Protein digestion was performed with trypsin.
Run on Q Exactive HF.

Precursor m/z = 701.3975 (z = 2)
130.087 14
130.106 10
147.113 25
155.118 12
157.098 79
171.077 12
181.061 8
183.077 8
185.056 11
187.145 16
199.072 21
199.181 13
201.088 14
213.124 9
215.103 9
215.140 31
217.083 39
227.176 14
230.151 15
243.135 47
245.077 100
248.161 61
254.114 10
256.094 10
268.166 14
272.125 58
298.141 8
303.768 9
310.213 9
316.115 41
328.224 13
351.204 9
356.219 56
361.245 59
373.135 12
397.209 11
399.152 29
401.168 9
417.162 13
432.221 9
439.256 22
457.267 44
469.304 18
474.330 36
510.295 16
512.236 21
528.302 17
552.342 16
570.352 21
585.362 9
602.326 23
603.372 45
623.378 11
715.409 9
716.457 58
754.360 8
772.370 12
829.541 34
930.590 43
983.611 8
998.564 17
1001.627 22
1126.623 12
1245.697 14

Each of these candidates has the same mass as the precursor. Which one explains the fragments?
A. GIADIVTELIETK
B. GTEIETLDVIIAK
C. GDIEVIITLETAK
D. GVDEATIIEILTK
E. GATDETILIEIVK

D, GVDEATIIEILTK. The number of matched b and y ions is 3 for A, 1 for B, 1 for C, 13 for D and 1 for E.

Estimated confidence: very strong
Assignments: y1-17 (130.087) | y1 (147.113) | b2 (157.098) | internal EA-18 (183.077) | internal TI-28 (187.145) | internal II-28 (199.181) | internal EA (201.088) | internal VD (215.103) | internal TI (215.140) | internal DE-28 (217.083) | internal II (227.176) | y2-18 (230.151) | internal IE (243.135) | internal DE (245.077) | y2 (248.161) | b3-18 (254.114) | b3 (272.125) | internal TII-18 (310.213) | internal DEA (316.115) | internal TII (328.224) | internal IIE (356.219) | y3 (361.245) | b4 (401.168) | internal DEAT (417.162) | internal TIIE (457.267) | internal IIEI (469.304) | y4 (474.330) | y5-18 (585.362) | y5 (603.372) | y6 (716.457) | y7 (829.541) | y8 (930.590) | y9-18 (983.611) | y9 (1001.627) | y11 (1245.697)